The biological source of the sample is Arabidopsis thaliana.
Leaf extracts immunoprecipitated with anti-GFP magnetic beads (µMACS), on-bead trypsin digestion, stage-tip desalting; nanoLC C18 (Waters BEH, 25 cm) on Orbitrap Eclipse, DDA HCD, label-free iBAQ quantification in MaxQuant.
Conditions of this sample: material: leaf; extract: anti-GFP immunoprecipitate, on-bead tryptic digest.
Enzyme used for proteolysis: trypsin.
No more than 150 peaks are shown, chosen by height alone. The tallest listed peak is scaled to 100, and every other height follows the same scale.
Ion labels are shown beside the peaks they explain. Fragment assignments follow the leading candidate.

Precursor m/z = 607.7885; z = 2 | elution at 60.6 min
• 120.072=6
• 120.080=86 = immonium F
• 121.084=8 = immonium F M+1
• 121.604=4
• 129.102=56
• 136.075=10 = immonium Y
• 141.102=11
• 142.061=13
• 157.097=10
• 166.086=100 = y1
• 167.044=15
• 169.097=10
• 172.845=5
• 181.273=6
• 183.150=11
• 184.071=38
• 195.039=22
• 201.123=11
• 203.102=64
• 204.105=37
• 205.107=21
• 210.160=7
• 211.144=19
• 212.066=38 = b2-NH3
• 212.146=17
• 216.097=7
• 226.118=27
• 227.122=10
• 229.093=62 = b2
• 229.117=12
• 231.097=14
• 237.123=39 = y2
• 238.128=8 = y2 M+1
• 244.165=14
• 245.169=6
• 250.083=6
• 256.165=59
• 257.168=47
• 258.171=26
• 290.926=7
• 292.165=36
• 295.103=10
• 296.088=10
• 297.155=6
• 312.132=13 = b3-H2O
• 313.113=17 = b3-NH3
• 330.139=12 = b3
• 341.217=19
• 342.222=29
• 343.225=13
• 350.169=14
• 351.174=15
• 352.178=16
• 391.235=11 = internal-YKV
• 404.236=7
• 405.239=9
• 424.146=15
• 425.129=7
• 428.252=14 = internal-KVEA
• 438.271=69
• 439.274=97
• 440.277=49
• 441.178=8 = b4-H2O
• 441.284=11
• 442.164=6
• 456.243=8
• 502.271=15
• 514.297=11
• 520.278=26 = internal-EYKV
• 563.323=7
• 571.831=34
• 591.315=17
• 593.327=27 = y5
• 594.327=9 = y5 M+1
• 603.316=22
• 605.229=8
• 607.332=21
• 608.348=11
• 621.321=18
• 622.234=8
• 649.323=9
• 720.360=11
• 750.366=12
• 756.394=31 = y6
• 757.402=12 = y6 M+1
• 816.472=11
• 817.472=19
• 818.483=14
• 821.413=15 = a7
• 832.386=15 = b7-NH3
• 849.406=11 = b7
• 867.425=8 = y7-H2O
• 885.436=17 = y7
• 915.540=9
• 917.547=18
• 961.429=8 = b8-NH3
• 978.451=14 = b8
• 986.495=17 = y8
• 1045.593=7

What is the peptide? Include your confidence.
NNTEYKVEAF
Probability correct: 0.99

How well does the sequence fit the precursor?
Calculation gives m/z 607.7880, hence an error of +0.8 ppm.

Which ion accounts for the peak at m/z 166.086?
m/z 166.086 = y1; the last residue (F), charge 1+.

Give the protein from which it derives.
Small ribosomal subunit protein eS7z (RPS7A, Q9C514), residues 161 to 170.